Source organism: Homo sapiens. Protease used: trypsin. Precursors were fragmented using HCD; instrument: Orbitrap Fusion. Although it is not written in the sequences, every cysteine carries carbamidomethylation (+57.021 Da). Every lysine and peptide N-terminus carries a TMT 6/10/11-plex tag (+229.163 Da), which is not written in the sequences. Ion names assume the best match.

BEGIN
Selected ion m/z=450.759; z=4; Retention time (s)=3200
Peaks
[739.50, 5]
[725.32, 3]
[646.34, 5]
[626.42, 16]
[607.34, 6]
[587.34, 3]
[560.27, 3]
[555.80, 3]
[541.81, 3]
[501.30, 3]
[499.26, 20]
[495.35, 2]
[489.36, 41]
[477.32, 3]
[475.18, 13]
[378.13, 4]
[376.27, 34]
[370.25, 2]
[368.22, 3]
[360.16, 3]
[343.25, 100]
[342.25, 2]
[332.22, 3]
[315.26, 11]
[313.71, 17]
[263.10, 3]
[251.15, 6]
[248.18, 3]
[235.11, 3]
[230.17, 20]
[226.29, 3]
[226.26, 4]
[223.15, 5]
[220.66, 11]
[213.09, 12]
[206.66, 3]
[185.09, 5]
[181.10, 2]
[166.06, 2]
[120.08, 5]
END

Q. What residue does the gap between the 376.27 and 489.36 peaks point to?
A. Delta = 113.09; match: leucine or isoleucine (L/I) (residue mass 113.08).

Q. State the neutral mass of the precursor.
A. M = (m/z − 1.00728) × 4 = 1799.007 Da.

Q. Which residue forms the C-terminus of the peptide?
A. Lysine [K].

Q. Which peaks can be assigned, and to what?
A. 376.27 (y1 +K); 489.36 (y2 +L); 626.42 (y3 +H); 313.71 (y3^2); 739.50 (y4 +L); 370.25 (y4^2); 501.30 (y6^2 +FD); 607.34 (y8^2 +PD); 343.25 (b1 +I); 587.34 (b3 +PM[+15.9949]); 315.26 (a1); 185.09 (internal-PD-28); 213.09 (internal-PD); 223.15 (internal-LH-28); 235.11 (internal-DF-28); 251.15 (internal-LH); 263.10 (internal-DF); 360.16 (internal-PDF); 378.13 (internal-DFD); 475.18 (internal-PDFD); 725.32 (internal-PDFDLH); 120.08 (immonium F); 230.17 (tag ion)

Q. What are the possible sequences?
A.
1. IPM[+15.9949]PDFDLHLK, probability 99%

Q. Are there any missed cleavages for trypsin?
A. None present.

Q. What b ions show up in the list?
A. b1 and b3.

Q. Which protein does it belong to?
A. Neuroblast differentiation-associated protein AHNAK (AHNAK, Q09666), residues 2963 to 2973.